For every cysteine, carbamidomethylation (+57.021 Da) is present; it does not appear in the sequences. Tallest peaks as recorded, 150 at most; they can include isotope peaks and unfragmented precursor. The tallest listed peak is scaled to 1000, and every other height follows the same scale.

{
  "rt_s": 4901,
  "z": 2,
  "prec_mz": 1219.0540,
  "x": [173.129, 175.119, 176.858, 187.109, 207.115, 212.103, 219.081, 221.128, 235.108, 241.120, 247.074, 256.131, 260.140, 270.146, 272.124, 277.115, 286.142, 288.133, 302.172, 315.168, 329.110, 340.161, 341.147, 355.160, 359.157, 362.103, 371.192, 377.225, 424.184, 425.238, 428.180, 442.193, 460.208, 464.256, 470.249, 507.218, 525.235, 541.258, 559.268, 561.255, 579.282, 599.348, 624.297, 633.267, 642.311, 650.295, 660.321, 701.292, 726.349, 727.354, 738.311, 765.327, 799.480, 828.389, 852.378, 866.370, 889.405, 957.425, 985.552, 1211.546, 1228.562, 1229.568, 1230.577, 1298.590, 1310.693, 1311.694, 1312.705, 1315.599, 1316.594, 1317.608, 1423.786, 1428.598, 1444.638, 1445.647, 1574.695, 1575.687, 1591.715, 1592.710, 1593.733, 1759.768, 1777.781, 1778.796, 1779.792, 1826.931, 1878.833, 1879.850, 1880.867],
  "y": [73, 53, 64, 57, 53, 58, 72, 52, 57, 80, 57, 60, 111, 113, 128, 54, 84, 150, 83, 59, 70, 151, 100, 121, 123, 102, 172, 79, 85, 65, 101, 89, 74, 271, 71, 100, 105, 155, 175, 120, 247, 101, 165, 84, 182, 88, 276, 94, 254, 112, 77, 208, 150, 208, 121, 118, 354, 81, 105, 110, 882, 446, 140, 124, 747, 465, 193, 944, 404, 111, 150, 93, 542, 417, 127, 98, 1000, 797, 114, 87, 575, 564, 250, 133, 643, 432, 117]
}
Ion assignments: 187.109: internal VS, 212.103: internal PN, 219.081: internal SM, 260.140: internal TW-CO, 272.124: b3, 288.133: internal TW, 302.172: internal SLT, 340.161: internal PNQ, 341.147: b4-H2O, 359.157: b4, 377.225: y3, 428.180: b5-H2O, 464.256: y4, 541.258: b6-H2O, 559.268: b6, 579.282: y5, 642.311: b7-H2O, 650.295: internal PNQYF, 660.321: b7, 726.349: y6, 727.354: y6 isotope, 828.389: b8-H2O, 889.405: y7, 1211.546: y10-NH3, 1228.562: y10, 1229.568: y10 isotope, 1230.577: y10 2nd isotope, 1298.590: y11-NH3, 1315.599: y11, 1316.594: y11 isotope, 1317.608: y11 2nd isotope, 1444.638: y12, 1445.647: y12 isotope, 1574.695: y13-NH3, 1575.687: y13-NH3 isotope, 1591.715: y13, 1592.710: y13 isotope, 1759.768: y14-H2O, 1777.781: y14, 1778.796: y14 isotope, 1779.792: y14 2nd isotope, 1878.833: y15, 1879.850: y15 isotope, 1880.867: y15 2nd isotope
Hits:
* GDVSSLTWFESPNQYFDSMVK (confidence 99%)
Modified residues: none
Elemental formula: C110H157N25O36S
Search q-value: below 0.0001

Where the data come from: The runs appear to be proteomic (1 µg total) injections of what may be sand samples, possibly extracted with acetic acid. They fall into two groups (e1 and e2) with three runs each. The enzyme used for digestion was trypsin. The fragmentation method was HCD.